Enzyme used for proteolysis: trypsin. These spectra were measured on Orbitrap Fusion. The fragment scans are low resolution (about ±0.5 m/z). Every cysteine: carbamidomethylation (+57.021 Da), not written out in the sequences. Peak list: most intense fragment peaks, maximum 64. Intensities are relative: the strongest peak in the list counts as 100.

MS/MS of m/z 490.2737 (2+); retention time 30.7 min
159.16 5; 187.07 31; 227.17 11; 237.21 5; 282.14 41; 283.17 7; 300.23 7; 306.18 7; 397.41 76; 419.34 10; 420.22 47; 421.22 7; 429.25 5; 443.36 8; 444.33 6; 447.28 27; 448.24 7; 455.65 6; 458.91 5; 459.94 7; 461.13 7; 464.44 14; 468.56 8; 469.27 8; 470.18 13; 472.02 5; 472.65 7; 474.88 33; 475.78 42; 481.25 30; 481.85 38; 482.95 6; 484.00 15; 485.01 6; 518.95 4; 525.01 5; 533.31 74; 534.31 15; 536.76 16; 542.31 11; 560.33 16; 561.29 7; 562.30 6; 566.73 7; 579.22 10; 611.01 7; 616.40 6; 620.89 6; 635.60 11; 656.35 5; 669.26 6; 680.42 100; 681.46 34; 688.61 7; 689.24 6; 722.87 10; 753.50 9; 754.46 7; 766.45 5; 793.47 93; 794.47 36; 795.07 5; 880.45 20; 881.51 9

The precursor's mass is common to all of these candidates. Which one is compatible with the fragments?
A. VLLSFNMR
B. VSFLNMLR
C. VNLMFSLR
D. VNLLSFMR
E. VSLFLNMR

E
The number of matched b and y ions is 4 for A, 8 for B, 2 for C, 3 for D and 11 for E.

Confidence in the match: 0.99
Marked peaks: {"y5": 680.42, "y6": 793.47, "y6++": 397.41, "y4": 533.31, "y3": 420.22, "b3-H2O": 282.14, "y6 M+1": 794.47, "y5 M+1": 681.46, "b2": 187.07, "parent-H2O++": 481.25, "b4": 447.28, "y7": 880.45, "b5": 560.33, "y4 M+1": 534.31, "b5-H2O": 542.31, "y7 M+1": 881.51, "b3": 300.23, "b4 M+1": 448.24, "y3 M+1": 421.22, "y2": 306.18, "b5 M+1": 561.29, "b4-H2O": 429.25, "b6-H2O": 656.35, "a2": 159.16}